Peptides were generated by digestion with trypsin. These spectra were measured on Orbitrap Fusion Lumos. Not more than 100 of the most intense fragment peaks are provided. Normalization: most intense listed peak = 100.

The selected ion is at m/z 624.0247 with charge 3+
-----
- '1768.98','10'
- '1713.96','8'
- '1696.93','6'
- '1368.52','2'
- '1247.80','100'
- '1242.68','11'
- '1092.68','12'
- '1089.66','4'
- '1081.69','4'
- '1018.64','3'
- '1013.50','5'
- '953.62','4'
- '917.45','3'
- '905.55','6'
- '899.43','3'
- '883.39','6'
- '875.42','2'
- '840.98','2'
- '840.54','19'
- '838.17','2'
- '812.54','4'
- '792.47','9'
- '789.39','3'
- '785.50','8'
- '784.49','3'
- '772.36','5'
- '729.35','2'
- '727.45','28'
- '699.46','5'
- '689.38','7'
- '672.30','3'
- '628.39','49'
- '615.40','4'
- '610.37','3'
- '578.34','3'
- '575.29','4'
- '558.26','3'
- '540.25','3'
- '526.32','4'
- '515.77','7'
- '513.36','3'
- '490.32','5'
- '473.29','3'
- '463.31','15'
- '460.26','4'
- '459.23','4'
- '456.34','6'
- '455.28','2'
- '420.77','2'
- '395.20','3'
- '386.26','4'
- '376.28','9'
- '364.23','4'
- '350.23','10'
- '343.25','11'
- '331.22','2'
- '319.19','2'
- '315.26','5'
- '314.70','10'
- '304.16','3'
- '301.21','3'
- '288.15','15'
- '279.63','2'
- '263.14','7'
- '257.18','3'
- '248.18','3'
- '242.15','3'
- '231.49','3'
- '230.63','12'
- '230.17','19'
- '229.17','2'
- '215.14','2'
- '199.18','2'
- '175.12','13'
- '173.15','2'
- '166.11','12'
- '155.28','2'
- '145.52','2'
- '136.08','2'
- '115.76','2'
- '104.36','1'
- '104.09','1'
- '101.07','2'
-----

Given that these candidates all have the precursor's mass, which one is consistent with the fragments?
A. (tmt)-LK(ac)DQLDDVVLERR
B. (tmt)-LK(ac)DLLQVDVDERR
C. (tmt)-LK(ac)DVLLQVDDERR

(tmt)-LK(ac)DVLLQVDDERR, listed as C. Matched fragment ions of the b and y series: 11 for A, 16 for B and 24 for C.

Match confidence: 0.90
Peak identities:
101.07: immonium Q
166.11: y2++
175.12: y1
230.17: whole tag
230.63: y3++
242.15: int. LQ
248.18: b2-H2O++
257.18: b2++
279.63: y4-NH3++
288.15: y4++
314.70: b3++
315.26: a1
331.22: y2
343.25: b1
364.23: b4++
395.20: y6++
420.77: b5++
459.23: y7++
460.26: y3
513.36: b2
515.77: y8++
558.26: y4-NH3
575.29: y4
610.37: b3-H2O
628.39: b3
672.30: y5-H2O
699.46: a4
727.45: b4
772.36: y6-NH3
789.39: y6
812.54: a5
840.54: b5
899.43: y7-H2O
917.45: y7
953.62: b6
1013.50: y8-NH3
1081.69: b7
1242.68: y10